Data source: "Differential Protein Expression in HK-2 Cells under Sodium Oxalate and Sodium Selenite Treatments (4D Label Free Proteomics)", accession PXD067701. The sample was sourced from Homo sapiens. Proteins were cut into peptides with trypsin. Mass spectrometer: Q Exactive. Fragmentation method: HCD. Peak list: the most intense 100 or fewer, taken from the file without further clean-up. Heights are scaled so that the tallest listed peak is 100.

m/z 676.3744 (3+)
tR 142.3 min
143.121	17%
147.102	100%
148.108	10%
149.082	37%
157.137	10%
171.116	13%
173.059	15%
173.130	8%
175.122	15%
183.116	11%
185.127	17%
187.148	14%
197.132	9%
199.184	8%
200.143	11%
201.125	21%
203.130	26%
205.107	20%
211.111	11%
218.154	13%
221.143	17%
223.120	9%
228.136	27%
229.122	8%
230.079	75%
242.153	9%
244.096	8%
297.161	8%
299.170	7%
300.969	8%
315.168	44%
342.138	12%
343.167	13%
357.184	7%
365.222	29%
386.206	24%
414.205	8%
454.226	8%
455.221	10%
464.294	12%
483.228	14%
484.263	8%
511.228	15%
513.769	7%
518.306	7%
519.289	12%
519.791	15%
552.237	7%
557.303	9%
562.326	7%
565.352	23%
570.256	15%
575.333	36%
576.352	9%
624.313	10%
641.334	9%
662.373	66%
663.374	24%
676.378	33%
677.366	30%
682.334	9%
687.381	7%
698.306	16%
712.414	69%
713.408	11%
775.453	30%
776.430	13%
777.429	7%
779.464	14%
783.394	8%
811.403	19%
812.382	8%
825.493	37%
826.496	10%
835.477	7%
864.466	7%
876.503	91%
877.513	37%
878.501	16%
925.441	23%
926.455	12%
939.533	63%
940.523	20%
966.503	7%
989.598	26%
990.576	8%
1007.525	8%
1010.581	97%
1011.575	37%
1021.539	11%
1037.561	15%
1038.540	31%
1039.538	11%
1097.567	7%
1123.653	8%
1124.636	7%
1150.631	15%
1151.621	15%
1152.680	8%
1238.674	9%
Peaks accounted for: 175.122 y1, 518.306 y4, 575.333 y5, 662.373 y6, 775.453 y7, 876.503 y8, 989.598 y9, 228.136 b2, 454.226 b4, 682.334 b6, 925.441 b8, 1151.621 b10, 211.111 b2-17, 552.237 b5-17, 200.143 a2, 698.306 int(PEDIDQ), 663.374 y6 isotope, 877.513 y8 isotope
First choice: LNPEDIDQLITISGMVIR, probability 0.99
Mods: none
Elemental formula: C88H151N23O29S
Monoisotopic mass: 2026.0769 Da
Precursor mass error: +12.1 ppm
Cleavages seen: 11 of 17
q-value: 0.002
Species: Homo sapiens
Specificity: one end was not made by the enzyme
Residues whose order the peaks leave open: L1-N2, P3-E4, D5-I6, D7-Q8, M15-I17